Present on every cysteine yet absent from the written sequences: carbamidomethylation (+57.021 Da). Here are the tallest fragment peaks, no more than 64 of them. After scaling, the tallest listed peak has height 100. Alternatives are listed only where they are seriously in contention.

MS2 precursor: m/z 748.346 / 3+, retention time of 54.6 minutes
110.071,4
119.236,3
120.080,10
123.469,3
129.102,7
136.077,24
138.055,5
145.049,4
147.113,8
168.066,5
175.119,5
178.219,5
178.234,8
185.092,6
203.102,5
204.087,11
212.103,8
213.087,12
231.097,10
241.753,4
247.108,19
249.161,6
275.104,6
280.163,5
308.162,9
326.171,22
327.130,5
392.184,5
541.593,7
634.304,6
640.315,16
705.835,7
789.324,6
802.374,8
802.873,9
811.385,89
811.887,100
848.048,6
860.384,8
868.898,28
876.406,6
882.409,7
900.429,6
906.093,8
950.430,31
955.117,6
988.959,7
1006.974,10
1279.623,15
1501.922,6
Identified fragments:
110.07	immonium H
129.10	y1-H2O
136.08	immonium Y
147.11	y1
203.10	a2
212.10	internal PN
213.09	b2-H2O
231.10	b2
326.17	b3-H2O
327.13	internal DPN
392.18	internal IYD
640.32	y11(2+)
705.84	y12(2+)
802.37	y14-H2O(2+)
802.87	y14-NH3(2+)
811.39	y14(2+)
811.89	y14(2+) 13C
860.38	y15-NH3(2+)
868.90	y15(2+)
950.43	y16(2+)
1006.97	y17(2+)
1279.62	y11
Rank 1: ETIYDPNMPNSHHSSLSWK
Probability correct: 0.90
Competing matches: none
Calculated monoisotopic mass: 2242.0113 Da | Explained intensity: 70% | Protein's organism: Mus musculus

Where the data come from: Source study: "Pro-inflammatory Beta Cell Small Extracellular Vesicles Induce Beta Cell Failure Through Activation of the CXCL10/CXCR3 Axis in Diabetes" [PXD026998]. In terms of species, the sample is from Mus musculus. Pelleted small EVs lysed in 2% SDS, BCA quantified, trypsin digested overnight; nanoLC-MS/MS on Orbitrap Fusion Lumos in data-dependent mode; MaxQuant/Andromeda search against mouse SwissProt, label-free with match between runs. The sample: strain: MIN6; material: small extracellular vesicles from beta cells. The proteins were cleaved with trypsin. Setup: Orbitrap Fusion Lumos, HCD.